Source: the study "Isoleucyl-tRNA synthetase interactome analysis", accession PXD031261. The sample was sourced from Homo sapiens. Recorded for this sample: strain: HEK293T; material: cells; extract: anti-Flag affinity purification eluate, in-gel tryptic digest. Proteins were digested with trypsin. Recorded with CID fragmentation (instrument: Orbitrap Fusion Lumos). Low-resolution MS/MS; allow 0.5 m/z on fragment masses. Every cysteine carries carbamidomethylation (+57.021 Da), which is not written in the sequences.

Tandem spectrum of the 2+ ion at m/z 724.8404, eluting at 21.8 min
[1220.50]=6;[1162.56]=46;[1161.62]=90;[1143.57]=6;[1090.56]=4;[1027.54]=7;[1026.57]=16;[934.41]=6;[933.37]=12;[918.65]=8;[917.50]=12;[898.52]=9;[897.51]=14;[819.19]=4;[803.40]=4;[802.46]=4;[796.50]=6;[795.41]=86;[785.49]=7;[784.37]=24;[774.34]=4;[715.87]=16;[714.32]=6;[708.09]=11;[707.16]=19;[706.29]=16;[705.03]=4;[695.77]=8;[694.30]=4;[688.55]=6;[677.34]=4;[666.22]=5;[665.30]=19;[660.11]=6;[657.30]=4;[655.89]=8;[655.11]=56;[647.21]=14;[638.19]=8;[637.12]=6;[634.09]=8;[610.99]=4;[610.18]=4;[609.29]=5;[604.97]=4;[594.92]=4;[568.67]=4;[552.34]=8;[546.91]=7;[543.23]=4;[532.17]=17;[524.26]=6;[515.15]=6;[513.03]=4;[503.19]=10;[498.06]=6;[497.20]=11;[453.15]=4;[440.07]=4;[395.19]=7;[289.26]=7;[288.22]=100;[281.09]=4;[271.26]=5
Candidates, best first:
1. VEGHELHDEDIR (prob. 99%)
Formula: C60H93N19O23
Calculated mass: 1447.6692 Da
Error: -2.0 ppm
Bonds covered: 7 of 11
Protein: Isoleucine--tRNA ligase, cytoplasmic (IARS1, P41252)
Position in protein: 935-946
Organism: Homo sapiens
Annotated peaks: 288.22 [y2] | 532.17 [y4] | 647.21 [y5] | 784.37 [y6] | 897.51 [y7] | 1026.57 [y8] | 1220.50 [y10] | 610.99 [y10²⁺] | 552.34 [b5] | 665.30 [b6] | 802.46 [b7] | 917.50 [b8] | 1161.62 [b10] | 271.26 [y2-NH3] | 1143.57 [b10-H2O] | 395.19 [a4] | 524.26 [a5] | 715.87 [p-H2O²⁺] | 666.22 [b6+i] | 785.49 [y6+i] | 898.52 [y7+i] | 918.65 [b8+i] | 1027.54 [y8+i] | 1162.56 [b10+i]